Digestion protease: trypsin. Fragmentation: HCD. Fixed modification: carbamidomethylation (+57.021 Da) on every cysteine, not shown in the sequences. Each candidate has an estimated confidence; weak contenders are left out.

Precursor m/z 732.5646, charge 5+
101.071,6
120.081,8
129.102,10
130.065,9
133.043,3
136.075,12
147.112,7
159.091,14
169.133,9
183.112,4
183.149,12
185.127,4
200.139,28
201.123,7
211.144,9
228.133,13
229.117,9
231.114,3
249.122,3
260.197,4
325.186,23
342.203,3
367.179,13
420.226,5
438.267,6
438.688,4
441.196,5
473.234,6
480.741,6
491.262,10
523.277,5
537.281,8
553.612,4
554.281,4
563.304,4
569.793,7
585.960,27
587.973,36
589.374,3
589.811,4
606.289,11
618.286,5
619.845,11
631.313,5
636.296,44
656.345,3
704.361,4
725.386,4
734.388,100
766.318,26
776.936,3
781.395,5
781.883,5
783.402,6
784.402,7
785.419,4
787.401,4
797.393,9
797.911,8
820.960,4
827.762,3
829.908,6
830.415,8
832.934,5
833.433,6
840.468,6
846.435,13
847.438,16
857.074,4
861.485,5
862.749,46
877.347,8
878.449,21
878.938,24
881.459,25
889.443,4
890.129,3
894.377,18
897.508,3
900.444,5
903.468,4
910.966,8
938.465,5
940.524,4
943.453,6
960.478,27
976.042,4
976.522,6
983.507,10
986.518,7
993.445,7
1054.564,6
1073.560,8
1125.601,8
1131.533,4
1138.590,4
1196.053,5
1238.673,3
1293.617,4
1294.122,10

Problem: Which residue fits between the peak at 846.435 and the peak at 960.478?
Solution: It works out to 114.043, which fits asparagine (N) (residue mass 114.043).

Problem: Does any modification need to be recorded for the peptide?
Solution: No modifications to list.

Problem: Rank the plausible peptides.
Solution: KNTEYPLNLPVEDIQKRPDQTWVQCDACLK
Estimated confidence: near certain, 99%

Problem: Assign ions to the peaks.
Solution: immonium Q = 101.071 | y1-H2O = 129.102 | immonium C(cam) = 133.043 | immonium Y = 136.075 | y1 = 147.112 | immonium W = 159.091 | y2 = 260.197 | PLN internal = 325.186 | b6(2+) = 367.179 | y3 = 420.226 | PLNL internal = 438.267 | y7-H2O(2+) = 438.688 | PVED internal = 441.196 | b4 = 473.234 | b8(2+) = 480.741 | y4 = 491.262 | b9(2+) = 537.281 | PVEDI internal = 554.281 | y5 = 606.289 | b5-H2O = 618.286 | b5 = 636.296 | y6 = 766.318 | b7 = 846.435 | y21(3+) = 862.749 | y7-NH3 = 877.347 | y7 = 894.377 | y22(3+) = 900.444 | y23(3+) = 938.465 | b8-NH3 = 943.453 | b8 = 960.478 | y8 = 993.445 | b9 = 1073.560 | y21(2+) = 1293.617 | y21(2+)+i = 1294.122

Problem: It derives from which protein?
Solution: MORC family CW-type zinc finger protein 3 (MORC3, Q14149), residues 389 to 418.